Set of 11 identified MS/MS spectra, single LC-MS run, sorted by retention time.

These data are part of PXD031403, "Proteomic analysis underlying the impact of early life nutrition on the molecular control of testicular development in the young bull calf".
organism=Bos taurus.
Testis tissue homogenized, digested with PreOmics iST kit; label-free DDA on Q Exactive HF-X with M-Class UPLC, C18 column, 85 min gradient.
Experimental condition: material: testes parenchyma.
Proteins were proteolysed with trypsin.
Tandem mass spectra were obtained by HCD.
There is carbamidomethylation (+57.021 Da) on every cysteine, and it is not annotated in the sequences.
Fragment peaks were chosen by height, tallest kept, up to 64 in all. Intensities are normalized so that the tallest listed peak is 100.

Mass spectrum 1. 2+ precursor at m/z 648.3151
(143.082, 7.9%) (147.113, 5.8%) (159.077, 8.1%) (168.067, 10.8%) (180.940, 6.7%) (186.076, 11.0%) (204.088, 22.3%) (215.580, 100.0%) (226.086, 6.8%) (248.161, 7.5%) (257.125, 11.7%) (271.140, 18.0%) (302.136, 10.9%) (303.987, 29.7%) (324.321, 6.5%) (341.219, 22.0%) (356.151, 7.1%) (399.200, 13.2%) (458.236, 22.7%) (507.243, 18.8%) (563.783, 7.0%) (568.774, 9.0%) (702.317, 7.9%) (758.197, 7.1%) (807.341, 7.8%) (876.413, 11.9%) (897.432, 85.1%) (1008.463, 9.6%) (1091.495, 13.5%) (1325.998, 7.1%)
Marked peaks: 143.08 [b2], 147.11 [y1], 271.14 [b3], 341.22 [y3], 399.20 [b4], 897.43 [y9], 1008.46 [y10-NH3]
Assignment: AAQQPSGGEEPPK (confidence 0.90)
Formula: C54H86N16O21

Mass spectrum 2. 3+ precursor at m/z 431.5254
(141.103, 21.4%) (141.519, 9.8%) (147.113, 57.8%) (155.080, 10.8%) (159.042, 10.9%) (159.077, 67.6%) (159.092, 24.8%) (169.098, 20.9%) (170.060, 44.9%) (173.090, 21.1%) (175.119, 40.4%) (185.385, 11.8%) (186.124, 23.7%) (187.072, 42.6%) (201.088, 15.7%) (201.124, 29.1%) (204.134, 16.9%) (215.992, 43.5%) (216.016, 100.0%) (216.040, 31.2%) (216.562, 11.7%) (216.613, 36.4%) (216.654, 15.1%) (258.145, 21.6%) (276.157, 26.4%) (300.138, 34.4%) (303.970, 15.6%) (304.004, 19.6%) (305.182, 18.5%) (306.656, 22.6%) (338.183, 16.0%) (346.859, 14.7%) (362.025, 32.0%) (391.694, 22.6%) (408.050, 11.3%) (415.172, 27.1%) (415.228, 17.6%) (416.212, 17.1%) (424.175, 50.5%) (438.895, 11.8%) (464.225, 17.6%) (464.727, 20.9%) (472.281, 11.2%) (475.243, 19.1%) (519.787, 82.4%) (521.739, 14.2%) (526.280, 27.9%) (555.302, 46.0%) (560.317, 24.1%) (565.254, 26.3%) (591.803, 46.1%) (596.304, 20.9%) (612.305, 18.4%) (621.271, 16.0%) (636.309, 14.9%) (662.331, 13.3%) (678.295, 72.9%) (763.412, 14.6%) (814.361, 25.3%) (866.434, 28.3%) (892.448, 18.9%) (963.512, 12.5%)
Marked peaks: 175.12 [y1], 306.66 [y4++], 338.18 [y2], 464.23 [y7++], 464.73 [y7++ isotope], 475.24 [y3], 521.74 [y8++], 565.25 [y9++], 612.31 [y4], 814.36 [y6]
Assignment: YSDLSDHHYR (confidence 0.90)
Formula: C56H77N17O19

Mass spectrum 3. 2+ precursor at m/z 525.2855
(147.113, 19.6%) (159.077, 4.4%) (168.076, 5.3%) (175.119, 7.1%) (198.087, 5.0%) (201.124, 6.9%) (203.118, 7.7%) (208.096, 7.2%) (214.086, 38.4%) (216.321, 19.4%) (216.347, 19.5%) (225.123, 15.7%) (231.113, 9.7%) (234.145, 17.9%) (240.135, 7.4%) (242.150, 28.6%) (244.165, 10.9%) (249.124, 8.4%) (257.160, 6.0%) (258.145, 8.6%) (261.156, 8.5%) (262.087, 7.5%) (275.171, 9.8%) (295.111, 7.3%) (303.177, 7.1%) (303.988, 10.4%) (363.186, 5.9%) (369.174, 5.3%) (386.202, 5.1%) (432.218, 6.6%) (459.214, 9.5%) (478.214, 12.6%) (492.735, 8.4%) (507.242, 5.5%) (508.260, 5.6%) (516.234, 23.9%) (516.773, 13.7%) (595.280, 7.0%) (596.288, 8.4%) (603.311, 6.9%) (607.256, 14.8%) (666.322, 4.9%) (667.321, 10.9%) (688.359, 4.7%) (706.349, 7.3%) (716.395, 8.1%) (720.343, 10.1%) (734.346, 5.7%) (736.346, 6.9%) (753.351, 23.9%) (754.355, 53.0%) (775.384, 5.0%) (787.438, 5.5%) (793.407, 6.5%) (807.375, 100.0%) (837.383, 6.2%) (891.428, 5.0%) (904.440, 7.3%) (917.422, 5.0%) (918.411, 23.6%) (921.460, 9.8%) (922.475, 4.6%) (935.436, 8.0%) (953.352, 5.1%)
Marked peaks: 147.11 [y1], 240.14 [b2-NH3], 257.16 [b2], 258.15 [y2-NH3], 275.17 [y2], 369.17 [b3-NH3], 386.20 [b3], 516.77 [prec-NH3++], 793.41 [y6], 904.44 [y7-NH3], 921.46 [y7]
Assignment: KQEFLEQK (confidence 0.90)
Formula: C47H76N12O15
Further peaks fit a co-eluting peptide: FM[+15.9949]SAYEQR (2+), giving 175.12 [y1], 295.11 [b2], 303.18 [y2], 432.22 [y3], 595.28 [y4], 666.32 [y5], 753.35 [y6]

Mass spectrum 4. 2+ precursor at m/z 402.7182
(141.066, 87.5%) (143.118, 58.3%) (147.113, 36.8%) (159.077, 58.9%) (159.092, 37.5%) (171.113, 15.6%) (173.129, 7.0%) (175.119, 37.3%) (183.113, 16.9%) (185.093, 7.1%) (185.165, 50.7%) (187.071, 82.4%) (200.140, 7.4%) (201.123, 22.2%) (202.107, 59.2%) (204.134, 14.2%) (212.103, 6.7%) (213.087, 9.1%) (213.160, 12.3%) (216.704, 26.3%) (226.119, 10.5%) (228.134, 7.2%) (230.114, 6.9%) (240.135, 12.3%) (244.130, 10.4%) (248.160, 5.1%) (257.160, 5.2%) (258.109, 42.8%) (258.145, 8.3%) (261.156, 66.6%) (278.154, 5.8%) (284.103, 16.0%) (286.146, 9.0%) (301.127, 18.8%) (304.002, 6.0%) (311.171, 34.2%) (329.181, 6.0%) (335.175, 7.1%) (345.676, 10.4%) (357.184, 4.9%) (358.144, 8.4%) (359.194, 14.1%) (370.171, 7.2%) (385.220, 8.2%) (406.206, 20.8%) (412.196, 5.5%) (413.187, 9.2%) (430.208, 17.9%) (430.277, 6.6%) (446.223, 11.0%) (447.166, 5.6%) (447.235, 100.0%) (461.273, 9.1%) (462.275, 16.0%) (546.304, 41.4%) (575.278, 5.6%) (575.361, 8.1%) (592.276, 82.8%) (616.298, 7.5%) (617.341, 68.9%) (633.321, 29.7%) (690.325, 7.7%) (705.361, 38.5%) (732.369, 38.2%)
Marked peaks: 147.11 [y1], 185.17 [a2], 213.16 [b2], 278.15 [y2], 335.18 [y3], 592.28 [y6], 705.36 [y7]
Assignment: VLGEAGMK (confidence 0.95)
Formula: C34H61N9O11S
Further peaks fit a co-eluting peptide: ADAVWNK (2+), giving 187.07 [b2], 258.11 [b3], 261.16 [y2], 447.24 [y3], 546.30 [y4], 617.34 [y5], 732.37 [y6]

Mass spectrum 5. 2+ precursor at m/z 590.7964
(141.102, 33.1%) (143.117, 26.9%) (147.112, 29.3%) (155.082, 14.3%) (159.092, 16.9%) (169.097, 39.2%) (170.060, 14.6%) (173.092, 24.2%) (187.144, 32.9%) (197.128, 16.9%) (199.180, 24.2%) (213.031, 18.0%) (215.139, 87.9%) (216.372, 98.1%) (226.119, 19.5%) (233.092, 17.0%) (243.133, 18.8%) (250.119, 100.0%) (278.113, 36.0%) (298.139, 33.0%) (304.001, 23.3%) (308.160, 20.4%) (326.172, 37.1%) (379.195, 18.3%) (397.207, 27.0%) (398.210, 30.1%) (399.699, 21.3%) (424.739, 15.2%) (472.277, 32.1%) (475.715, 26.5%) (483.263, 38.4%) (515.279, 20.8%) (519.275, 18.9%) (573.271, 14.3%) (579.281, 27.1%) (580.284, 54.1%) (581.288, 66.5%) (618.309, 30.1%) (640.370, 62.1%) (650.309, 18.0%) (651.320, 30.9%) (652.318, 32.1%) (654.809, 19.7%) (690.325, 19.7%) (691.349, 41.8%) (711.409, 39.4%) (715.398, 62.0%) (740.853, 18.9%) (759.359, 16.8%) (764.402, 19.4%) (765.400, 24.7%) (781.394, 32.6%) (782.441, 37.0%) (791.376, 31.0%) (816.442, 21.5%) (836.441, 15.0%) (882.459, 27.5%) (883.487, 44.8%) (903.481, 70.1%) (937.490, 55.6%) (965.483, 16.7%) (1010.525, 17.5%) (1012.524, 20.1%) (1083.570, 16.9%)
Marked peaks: 147.11 [y1], 250.12 [a2], 278.11 [b2], 519.28 [y5], 715.40 [y7], 816.44 [y8], 903.48 [y9]
Assignment: NYSTPVGLDSK (confidence 0.99)
Formula: C51H81N13O19

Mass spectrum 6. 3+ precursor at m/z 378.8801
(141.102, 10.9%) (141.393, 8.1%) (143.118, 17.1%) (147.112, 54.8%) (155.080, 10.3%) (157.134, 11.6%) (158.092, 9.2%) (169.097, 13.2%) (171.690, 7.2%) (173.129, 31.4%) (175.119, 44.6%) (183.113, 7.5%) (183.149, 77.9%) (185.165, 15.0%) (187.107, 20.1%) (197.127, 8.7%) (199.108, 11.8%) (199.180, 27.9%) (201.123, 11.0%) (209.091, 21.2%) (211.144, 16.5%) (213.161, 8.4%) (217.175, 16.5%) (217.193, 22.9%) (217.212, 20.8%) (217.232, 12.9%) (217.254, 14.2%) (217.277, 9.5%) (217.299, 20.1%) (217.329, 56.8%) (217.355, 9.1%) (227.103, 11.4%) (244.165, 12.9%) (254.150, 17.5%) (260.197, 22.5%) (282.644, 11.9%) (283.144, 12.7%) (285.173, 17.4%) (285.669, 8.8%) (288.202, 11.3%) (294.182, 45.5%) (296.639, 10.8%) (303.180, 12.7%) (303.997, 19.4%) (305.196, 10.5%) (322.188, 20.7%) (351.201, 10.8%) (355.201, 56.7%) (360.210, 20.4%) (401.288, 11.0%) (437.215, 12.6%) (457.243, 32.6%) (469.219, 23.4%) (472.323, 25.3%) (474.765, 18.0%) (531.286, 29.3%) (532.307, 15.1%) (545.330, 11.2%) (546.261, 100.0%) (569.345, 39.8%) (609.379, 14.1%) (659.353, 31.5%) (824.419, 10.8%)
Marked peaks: 141.10 [a2], 158.09 [y1-NH3], 169.10 [b2], 175.12 [y1], 288.20 [y2], 305.20 [y5++], 355.20 [y9+++], 401.29 [y3], 472.32 [y4], 474.77 [y8-H2O++], 609.38 [y5]
Assignment: APEEVHALLR (confidence 0.90)
Formula: C50H83N15O15

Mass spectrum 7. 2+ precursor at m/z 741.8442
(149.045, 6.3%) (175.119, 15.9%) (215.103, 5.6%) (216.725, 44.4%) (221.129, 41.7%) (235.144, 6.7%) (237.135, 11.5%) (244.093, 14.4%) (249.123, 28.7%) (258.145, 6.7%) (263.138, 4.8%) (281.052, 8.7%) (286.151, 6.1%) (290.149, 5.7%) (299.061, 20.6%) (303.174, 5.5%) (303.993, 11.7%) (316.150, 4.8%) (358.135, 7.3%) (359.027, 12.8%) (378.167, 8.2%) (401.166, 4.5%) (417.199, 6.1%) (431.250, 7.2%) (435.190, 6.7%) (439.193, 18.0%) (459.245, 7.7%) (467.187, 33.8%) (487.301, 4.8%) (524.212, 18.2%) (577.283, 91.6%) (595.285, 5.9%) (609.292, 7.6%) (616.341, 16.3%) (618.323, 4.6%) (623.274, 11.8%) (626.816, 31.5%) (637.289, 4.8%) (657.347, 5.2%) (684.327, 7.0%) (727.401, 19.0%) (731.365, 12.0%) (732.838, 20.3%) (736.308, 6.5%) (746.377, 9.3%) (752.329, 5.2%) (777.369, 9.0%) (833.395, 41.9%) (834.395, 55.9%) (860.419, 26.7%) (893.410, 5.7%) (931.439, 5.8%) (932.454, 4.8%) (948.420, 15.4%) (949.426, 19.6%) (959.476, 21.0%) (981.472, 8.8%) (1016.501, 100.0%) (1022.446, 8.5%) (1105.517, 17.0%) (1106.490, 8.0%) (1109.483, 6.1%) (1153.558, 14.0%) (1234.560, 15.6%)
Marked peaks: 175.12 [y1], 215.10 [int DV], 237.14 [int VH], 286.15 [y2-NH3], 303.17 [y2], 401.17 [int GVED], 439.19 [a4], 467.19 [b4], 487.30 [y4], 524.21 [b5], 577.28 [y10++], 595.29 [a6], 616.34 [y5], 623.27 [b6], 626.82 [y11++], 684.33 [y12++], 731.37 [y6], 732.84 [prec-H2O++], 752.33 [b7], 860.42 [y7], 959.48 [y8], 1016.50 [y9], 1109.48 [b10], 1153.56 [y10]
Assignment: DDVHGVEDELAQR (confidence 0.99)
Formula: C60H95N19O25
Further peaks fit a co-eluting peptide: TFEGVDPQNTSMR (2+), giving 249.12 [b2], 378.17 [b3], 435.19 [b4], 833.40 [y7], 948.42 [y8]

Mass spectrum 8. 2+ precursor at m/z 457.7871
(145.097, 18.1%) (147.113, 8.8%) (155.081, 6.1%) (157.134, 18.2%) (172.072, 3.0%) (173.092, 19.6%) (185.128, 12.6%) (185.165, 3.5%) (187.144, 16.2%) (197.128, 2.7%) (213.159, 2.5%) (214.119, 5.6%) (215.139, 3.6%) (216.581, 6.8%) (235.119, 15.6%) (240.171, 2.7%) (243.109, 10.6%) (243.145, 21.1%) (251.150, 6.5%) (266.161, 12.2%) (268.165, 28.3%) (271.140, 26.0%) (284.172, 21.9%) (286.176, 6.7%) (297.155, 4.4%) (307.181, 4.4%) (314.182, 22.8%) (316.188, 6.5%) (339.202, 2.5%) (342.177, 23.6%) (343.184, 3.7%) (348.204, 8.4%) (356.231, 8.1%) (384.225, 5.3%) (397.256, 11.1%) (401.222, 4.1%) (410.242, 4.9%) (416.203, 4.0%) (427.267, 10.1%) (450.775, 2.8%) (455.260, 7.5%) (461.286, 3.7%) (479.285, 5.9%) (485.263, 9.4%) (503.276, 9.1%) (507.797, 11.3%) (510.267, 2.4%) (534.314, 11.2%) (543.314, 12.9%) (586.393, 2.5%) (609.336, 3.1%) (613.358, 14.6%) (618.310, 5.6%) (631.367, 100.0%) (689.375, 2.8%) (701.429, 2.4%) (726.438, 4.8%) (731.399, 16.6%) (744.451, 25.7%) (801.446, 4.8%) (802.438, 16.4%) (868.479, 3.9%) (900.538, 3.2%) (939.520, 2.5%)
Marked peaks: 147.11 [y1], 410.24 [b4-NH3], 427.27 [b4], 726.44 [y6-H2O], 744.45 [y6]
Assignment: IGKQEVIK (confidence 0.90)
Formula: C41H75N11O12

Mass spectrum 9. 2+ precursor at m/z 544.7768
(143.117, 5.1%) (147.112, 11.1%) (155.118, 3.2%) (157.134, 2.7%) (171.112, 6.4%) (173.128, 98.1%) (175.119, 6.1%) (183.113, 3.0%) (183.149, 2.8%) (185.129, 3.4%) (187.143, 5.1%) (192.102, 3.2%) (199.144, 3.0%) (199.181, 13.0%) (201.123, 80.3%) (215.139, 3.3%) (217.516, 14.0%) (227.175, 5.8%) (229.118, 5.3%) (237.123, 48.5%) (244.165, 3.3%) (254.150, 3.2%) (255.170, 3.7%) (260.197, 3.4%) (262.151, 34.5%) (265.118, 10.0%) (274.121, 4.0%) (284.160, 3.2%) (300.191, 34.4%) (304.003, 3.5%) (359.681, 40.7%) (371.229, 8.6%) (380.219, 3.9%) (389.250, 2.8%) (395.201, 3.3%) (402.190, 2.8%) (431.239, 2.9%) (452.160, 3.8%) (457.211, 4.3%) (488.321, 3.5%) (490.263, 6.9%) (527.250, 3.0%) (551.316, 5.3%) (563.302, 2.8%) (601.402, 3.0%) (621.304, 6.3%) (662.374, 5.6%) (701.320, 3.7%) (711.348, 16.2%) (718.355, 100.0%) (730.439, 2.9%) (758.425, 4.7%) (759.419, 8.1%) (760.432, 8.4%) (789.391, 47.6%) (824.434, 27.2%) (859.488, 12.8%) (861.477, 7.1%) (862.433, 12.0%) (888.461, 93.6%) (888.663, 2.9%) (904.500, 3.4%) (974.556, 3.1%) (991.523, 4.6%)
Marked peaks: 147.11 [y1], 237.12 [a2], 260.20 [y2], 265.12 [b2], 371.23 [y3-NH3], 551.32 [y4], 711.35 [y5], 824.43 [y6]
Assignment: TYLCYQLK (confidence 0.90)
Formula: C50H77N11O14S
Further peaks fit a co-eluting peptide: TVVAPMLDSR (2+), giving 175.12 [y1], 201.12 [b2], 262.15 [y2], 300.19 [b3], 490.26 [y4], 621.30 [y5], 718.36 [y6], 789.39 [y7], 888.46 [y8]

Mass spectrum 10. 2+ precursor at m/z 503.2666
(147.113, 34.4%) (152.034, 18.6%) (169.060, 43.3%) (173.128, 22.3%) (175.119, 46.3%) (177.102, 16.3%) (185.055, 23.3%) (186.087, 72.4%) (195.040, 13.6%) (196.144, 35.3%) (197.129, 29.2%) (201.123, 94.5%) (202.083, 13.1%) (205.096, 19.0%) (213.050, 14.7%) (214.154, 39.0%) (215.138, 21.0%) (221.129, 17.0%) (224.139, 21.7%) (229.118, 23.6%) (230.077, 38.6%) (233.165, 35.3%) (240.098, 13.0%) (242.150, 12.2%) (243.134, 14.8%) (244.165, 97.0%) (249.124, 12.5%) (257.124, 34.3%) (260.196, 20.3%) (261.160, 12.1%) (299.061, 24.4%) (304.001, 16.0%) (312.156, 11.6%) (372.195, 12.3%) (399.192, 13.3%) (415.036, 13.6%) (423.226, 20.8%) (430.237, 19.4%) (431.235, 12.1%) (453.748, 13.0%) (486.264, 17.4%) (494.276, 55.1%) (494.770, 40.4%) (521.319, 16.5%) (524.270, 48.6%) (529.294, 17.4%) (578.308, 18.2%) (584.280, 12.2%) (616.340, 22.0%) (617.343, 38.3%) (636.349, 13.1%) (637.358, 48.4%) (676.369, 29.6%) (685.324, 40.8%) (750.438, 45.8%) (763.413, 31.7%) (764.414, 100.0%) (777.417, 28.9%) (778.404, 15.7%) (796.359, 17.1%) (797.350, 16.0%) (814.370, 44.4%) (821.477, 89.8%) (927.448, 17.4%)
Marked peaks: 147.11 [y1], 201.12 [a2], 229.12 [b2], 244.17 [y2], 312.16 [b3-H2O], 430.24 [y4], 529.29 [y5], 676.37 [y6], 777.42 [y7]
Assignment: DLTFVADPK (confidence 0.99)
Formula: C46H72N10O15
Further peaks fit a co-eluting peptide: DNFGFIETANHDK (3+), giving 230.08 [b2], 584.28 [y5], 685.32 [y6], 814.37 [y7], 927.45 [y8]

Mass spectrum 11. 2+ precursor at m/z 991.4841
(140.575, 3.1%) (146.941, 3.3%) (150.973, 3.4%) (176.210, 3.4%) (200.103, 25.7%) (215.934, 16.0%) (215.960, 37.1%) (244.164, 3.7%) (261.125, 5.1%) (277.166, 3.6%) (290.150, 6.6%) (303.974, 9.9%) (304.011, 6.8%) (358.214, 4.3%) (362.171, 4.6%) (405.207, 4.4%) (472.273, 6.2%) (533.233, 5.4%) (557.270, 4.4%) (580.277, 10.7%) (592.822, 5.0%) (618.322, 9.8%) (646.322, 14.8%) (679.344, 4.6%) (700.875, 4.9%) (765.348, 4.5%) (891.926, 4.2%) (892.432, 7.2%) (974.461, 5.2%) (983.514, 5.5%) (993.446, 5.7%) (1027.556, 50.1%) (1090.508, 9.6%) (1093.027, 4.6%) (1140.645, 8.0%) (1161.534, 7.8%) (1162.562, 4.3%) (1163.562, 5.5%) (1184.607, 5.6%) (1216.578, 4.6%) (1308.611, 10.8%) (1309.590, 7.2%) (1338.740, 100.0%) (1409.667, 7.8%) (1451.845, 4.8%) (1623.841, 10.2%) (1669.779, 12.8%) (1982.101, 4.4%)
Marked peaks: 200.10 [b2], 765.35 [y6], 891.93 [y15++], 892.43 [y15++ isotope], 1090.51 [y9], 1161.53 [y10], 1308.61 [y11], 1409.67 [y12], 1669.78 [y14]
Assignment: AQLPYTFAVPESCEELK (confidence 0.90)
Formula: C89H136N20O29S